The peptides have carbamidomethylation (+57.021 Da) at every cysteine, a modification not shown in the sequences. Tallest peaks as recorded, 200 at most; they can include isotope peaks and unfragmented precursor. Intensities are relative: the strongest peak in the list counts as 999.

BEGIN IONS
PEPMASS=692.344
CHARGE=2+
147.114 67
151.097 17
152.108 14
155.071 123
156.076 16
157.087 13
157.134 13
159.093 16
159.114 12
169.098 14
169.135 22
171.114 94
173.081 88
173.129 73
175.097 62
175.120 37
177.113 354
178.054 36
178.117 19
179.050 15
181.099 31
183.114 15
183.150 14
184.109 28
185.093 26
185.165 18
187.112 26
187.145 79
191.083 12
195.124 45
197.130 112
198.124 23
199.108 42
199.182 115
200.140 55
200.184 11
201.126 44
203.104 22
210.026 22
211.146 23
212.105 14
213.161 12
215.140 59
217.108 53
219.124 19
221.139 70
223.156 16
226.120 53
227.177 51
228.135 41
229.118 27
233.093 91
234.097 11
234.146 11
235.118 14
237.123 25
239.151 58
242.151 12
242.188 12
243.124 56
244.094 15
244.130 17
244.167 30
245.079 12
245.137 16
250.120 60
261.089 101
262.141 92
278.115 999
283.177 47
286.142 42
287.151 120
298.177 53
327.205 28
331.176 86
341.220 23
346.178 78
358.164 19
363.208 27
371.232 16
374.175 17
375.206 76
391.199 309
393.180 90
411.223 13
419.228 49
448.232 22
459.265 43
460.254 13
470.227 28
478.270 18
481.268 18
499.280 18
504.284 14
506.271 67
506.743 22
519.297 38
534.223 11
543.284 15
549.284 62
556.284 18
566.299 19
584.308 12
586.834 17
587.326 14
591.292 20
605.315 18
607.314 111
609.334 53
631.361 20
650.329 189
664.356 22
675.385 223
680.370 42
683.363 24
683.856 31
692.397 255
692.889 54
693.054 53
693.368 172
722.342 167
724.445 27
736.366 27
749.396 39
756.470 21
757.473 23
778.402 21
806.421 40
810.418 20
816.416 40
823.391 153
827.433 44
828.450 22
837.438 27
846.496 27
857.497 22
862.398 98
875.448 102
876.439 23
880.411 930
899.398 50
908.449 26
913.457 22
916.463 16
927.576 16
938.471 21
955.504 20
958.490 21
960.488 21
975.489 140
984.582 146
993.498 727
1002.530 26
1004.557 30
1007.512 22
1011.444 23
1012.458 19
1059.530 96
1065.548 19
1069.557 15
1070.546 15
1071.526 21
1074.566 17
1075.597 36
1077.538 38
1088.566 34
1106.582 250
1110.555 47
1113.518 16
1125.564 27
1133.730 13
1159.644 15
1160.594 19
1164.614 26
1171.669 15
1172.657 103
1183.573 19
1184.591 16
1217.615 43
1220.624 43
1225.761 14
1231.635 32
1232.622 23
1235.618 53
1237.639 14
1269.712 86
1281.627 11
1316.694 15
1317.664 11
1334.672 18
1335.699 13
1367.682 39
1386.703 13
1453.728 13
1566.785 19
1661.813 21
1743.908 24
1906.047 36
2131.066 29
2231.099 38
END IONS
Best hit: YNILGTN(deam)TIMDK, 0.99
PTMs: deamidation on N7; Monoisotopic mass: 1382.6752 Da; Explained intensity: 45%; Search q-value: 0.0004; Protein: Heterogeneous nuclear ribonucleoprotein U (HNRNPU, Q00839); Stretches of unproven order: none
Ions assigned: 278.115 -> b2, 880.411 -> y8, 993.498 -> y9, 391.199 -> b3, 1106.582 -> y10, 722.342 -> y6, 823.391 -> y7, 975.489 -> y9-H2O, 199.182 -> internal IL-CO, 197.130 -> internal TI-H2O, 607.314 -> y5, 261.089 -> b2-NH3, 862.398 -> y8-H2O, 171.114 -> internal LG, 262.141 -> y2, 393.180 -> y3, 187.145 -> internal TI-CO, 147.114 -> y1, 506.271 -> y4, 250.120 -> a2, 215.140 -> internal TI, 200.140 -> internal NI-CO, 227.177 -> internal IL, 1220.624 -> y11, 228.135 -> internal NI, 1088.566 -> y10-H2O, 363.208 -> a3, 341.220 -> internal NIL, 244.130 -> y2-H2O, 374.175 -> b3-NH3, 504.284 -> b4, 200.184 -> internal IL-CO isotope

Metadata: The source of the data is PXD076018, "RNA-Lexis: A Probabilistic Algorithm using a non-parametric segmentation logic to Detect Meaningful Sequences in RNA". The sample originates from Homo sapiens. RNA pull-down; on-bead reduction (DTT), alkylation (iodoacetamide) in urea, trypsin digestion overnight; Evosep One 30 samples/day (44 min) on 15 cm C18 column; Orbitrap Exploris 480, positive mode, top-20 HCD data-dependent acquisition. The proteins had been digested by trypsin. Spectra from Orbitrap Exploris 480. Fragments with a clear isotope pattern were recalculated as singly charged ions.